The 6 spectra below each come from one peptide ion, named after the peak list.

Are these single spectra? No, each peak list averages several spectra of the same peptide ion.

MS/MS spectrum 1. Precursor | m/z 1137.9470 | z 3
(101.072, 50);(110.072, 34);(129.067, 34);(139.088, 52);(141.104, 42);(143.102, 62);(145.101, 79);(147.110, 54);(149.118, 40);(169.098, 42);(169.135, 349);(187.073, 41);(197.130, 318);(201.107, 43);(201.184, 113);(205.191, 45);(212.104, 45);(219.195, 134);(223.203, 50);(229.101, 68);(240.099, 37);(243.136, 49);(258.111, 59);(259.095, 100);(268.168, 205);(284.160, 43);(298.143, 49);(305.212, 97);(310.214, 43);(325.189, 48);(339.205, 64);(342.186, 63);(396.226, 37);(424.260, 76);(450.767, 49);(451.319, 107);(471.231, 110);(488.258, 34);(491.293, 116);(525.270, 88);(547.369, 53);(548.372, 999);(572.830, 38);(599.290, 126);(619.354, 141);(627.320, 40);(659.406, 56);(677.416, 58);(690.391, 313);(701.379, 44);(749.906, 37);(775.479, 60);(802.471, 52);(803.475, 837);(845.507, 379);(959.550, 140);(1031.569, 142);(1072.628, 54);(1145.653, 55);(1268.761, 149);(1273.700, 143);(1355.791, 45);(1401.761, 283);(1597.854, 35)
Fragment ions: 548.372 y2 | 803.475 b4 | 845.507 y5 | 169.135 int. PV-CO | 197.130 int. PV | 690.391 b3 | 1401.761 b9 | 268.168 int. PVA | 1268.761 y9 | 1273.700 b8 | 1031.569 b6 | 619.354 b2 | 959.550 y6 | 599.290 int. PMLEQ | 491.293 b1 | 471.231 int. PMLE | 451.319 y1 | 305.212 whole tag | 525.270 int. PVAAGE | 424.260 int. PVIN | 229.101 int. PM | 339.205 int. PVAA | 342.186 int. LPM | 775.479 a4 | 258.111 int. EQ | 677.416 y3 | 659.406 y3-H2O | 1072.628 y7 | 101.072 imm. Q | 298.143 int. PAE | 243.136 int. LE | 325.189 int. QPV | 212.104 int. NP | 1355.791 y10 | 310.214 int. PVI | 284.160 int. SPV | 201.107 int. PM-CO | 141.104 int. PA-CO | 169.098 int. PA | 187.073 int. GE | 240.099 int. EQ-H2O | 396.226 int. QPVA | 129.067 int. AG
Best hit: [+304.2054]-WQALPMLEQPVAAGEMSPVINPAEPK[+304.2054] [almost certain, 99%]
Modified residues: an iTRAQ 8-plex tag on the N-terminus and an iTRAQ 8-plex tag on K26; Theoretical neutral mass: 3410.8192 Da

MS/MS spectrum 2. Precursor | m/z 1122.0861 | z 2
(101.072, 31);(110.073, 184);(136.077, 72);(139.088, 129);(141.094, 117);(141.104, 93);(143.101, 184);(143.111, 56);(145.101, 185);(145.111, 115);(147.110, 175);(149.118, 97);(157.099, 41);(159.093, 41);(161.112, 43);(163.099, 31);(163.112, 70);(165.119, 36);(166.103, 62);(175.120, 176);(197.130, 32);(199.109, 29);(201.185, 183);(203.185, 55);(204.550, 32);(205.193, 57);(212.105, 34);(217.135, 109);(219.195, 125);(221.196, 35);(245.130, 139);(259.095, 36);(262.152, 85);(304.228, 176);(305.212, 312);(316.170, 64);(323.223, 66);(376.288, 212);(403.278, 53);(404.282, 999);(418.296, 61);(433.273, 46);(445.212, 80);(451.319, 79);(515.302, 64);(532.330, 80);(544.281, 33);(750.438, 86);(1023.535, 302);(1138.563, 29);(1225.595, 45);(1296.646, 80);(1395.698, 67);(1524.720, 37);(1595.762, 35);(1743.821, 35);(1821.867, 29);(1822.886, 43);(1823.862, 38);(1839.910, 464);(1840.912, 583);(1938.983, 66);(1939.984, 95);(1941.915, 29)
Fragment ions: 404.282 b1 | 1840.912 y17 isotope | 1839.910 y17 | 305.212 whole tag | 1023.535 y9 | 376.288 a1 | 175.120 y1 | 750.438 y6 | 1296.646 y12 | 532.330 y4 | 445.212 int. PFAE | 1395.698 y13 | 316.170 int. PFA | 515.302 y4-NH3 | 1225.595 y11 | 1822.886 y17-NH3 | 1823.862 y17-NH3 isotope | 1595.762 y15 | 544.281 int. PFAEV | 1138.563 y10
Best hit: [+304.2054]-VPFAEVASDGSEAFPFLR [almost certain, 99%]
Modified residues: an iTRAQ 8-plex tag on the N-terminus; Theoretical neutral mass: 2242.1577 Da

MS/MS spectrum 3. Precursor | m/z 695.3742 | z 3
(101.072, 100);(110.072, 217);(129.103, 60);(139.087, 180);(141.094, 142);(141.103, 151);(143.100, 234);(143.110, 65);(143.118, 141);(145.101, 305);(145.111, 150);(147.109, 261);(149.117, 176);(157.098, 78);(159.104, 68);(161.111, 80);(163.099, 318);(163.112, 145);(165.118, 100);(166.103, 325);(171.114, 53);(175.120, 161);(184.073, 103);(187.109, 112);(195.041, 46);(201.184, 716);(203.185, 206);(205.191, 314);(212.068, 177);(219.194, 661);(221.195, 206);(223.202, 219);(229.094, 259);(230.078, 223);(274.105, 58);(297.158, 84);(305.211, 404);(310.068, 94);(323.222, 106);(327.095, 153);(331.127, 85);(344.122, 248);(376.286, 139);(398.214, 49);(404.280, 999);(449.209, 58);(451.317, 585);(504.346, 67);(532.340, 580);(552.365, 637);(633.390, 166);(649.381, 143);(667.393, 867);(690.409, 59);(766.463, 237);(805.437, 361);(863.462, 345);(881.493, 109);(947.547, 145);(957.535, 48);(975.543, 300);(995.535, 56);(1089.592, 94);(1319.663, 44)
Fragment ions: 404.280 b1 | 667.393 y3 | 552.365 y2 | 451.317 y1 | 532.340 b2 | 305.211 whole tag | 805.437 b5 | 975.543 b7 | 229.094 int. NN | 344.122 int. NND | 766.463 y4 | 230.078 int. ND | 633.390 b3 | 947.547 a7 | 649.381 y3-H2O | 143.118 int. GI-CO | 376.286 a1 | 881.493 y5 | 101.072 imm. Q | 1089.592 b8 | 331.127 int. TGDG | 504.346 a2 | 690.409 b4 | 274.105 int. TGD | 995.535 y6 | 171.114 int. GI | 957.535 b7-H2O
Best hit: [+304.2054]-VQTGDGINNDVDTK[+304.2054] [almost certain, 99%]
Modified residues: an iTRAQ 8-plex tag on the N-terminus and an iTRAQ 8-plex tag on K14; Theoretical neutral mass: 2083.1007 Da

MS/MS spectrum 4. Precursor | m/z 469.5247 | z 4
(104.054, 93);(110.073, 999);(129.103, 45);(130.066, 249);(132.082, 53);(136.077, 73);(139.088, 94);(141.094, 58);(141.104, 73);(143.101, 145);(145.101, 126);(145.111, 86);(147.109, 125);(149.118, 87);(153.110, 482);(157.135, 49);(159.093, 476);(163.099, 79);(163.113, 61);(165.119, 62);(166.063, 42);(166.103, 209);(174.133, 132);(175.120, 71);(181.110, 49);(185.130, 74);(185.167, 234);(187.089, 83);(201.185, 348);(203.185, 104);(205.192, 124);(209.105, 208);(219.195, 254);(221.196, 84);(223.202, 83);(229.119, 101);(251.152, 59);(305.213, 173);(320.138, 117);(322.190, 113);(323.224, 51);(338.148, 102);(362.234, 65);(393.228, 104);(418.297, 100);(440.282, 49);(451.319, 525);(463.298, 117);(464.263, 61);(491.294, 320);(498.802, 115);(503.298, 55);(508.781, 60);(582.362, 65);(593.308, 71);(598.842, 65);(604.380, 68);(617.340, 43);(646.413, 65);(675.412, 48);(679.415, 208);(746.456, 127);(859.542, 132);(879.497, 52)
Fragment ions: 110.073 imm. H | 451.319 y1 | 159.093 imm. W | 491.294 b1 | 679.415 y3 | 305.213 whole tag | 859.542 b5 | 746.456 b4 | 320.138 int. HAE-H2O | 463.298 a1 | 498.802 b6++ | 322.190 int. AIH | 393.228 int. AAIH | 338.148 int. HAE | 104.054 imm. M | 604.380 b2 | 598.842 b8++ | 582.362 y2 | 508.781 y6++ | 879.497 y5 | 675.412 b3
Best hit: [+304.2054]-WLAAIHAEPMK[+304.2054] [almost certain, 99%]
Modified residues: an iTRAQ 8-plex tag on the N-terminus and an iTRAQ 8-plex tag on K11; Theoretical neutral mass: 1874.0698 Da

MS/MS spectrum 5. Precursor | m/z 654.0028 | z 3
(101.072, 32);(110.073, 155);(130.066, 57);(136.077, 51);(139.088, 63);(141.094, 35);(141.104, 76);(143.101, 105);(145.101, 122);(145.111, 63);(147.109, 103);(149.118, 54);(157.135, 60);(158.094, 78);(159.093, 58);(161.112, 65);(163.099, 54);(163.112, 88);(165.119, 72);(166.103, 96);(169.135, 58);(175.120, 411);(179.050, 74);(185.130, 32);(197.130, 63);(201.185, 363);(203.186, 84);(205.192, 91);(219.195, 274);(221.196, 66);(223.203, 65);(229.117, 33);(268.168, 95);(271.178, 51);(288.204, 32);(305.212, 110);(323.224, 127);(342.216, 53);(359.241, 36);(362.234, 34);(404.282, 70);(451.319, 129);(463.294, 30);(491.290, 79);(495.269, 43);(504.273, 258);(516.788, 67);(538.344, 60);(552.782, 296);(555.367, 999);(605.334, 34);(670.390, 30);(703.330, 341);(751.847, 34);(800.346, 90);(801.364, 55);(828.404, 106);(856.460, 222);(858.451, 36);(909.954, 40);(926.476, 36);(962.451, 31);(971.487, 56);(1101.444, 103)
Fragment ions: 555.367 y5 | 175.120 y1 | 703.330 b9++ | 552.782 b6++ | 856.460 y8 | 305.212 whole tag | 828.404 b12-NH3++ | 268.168 int. PVA | 491.290 b1 | 158.094 y1-NH3 | 197.130 int. PV | 538.344 y5-NH3 | 157.135 int. AI-CO | 159.093 imm. W | 169.135 int. PV-CO | 971.487 y9 | 342.216 y3-NH3 | 271.178 y2-NH3 | 495.269 b5++ | 359.241 y3 | 605.334 b2 | 751.847 b10++ | 185.130 int. AI | 288.204 y2 | 463.294 a1 | 670.390 y6
Best hit: [+304.2054]-WNNNRN[+0.9840]GEDPVAIR [almost certain, 99%]
Modified residues: an iTRAQ 8-plex tag on the N-terminus and deamidation on N6; Theoretical neutral mass: 1958.9865 Da

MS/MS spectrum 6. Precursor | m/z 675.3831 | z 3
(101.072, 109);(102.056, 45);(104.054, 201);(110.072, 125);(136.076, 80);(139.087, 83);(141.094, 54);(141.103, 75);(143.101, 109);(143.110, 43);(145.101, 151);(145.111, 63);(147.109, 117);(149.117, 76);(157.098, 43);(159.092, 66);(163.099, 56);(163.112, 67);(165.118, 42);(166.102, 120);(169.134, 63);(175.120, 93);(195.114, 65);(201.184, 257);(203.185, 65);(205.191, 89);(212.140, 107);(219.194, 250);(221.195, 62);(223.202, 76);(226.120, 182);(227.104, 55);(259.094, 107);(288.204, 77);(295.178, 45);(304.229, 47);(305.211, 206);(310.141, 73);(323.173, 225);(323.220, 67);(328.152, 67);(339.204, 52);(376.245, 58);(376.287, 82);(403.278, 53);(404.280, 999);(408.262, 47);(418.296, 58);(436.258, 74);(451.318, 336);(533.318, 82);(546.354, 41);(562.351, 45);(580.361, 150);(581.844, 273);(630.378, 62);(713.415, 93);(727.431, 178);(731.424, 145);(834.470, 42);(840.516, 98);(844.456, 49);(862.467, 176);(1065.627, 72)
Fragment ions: 404.280 b1 | 451.318 y1 | 581.844 y7++ | 323.173 int. PPQ | 305.211 whole tag | 104.054 imm. M | 226.120 int. PQ | 727.431 y3 | 862.467 b5 | 580.361 y2 | 731.424 b4 | 101.072 imm. Q | 840.516 y4 | 713.415 b4-H2O | 376.287 a1 | 533.318 y6++ | 436.258 int. PPQL | 310.141 int. PET-H2O | 1065.627 y6 | 328.152 int. PET | 195.114 int. PP | 630.378 b3 | 227.104 int. PE | 339.204 int. PQL | 844.456 b5-H2O | 562.351 y2-H2O | 102.056 imm. E | 834.470 a5
Best hit: [+304.2054]-VPETMPPQLFEK[+304.2054] [almost certain, 99%]
Modified residues: an iTRAQ 8-plex tag on the N-terminus and an iTRAQ 8-plex tag on K12; Theoretical neutral mass: 2023.1274 Da

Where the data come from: Organism: Escherichia coli. The experiment used HCD for fragmentation.